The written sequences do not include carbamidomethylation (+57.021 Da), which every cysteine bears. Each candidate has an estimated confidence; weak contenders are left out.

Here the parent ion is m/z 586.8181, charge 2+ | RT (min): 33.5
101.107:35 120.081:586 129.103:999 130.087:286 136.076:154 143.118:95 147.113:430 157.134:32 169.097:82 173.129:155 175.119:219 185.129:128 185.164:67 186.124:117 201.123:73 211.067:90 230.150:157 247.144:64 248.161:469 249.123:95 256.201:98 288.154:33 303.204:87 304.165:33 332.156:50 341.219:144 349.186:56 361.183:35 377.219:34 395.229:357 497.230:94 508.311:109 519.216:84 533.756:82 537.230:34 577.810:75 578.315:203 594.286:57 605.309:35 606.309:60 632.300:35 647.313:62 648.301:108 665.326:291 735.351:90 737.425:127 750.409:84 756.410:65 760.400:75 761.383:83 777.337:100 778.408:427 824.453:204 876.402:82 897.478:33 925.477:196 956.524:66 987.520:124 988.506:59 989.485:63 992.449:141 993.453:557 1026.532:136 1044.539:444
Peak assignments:
147.113: y1 +K
248.161: y2 +T
395.229: y3 +F
508.311: y4 +I
737.425: y7 +GTA
824.453: y8 +S
987.520: y9 +Y
1044.539: y10 +G
186.124: b2 +KG
349.186: b3 +Y
594.286: b6 +SGT
665.326: b7 +A
778.408: b8 +I
925.477: b9 +F
1026.532: b10 +T
129.103: y1-18
130.087: y1-17
230.150: y2-18
377.219: y3-18
169.097: b2-17
332.156: b3-17
647.313: b7-18
648.301: b7-17
760.400: b8-18
761.383: b8-17
101.107: a1
897.478: a9
577.810: p-18^2
157.134: int. AI-28
185.129: int. AI
249.123: int. FT
120.081: immonium F
136.076: immonium Y
Proposed peptide: KGYSGTAIFTK [very strong, 99%]
Modified residues: none | Chemical formula: C54H85N13O16 | Monoisotopic mass: 1171.6237 Da | Mass error: -1.8 ppm | Share of listed intensity explained: 68% | Backbone bonds with an ion: 9 of 10 | Measured neutral mass: 1171.622 Da | Stretches of unproven order: G5-T6

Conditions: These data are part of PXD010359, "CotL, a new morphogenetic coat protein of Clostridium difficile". The biological source of the sample is Clostridioides difficile 630. Experimental condition: strain: 630; material: spores; extract: total spore proteins, urea 8 M. Digestion of the proteins employed trypsin. The spectra come from Q Exactive HF, and fragmentation was by HCD.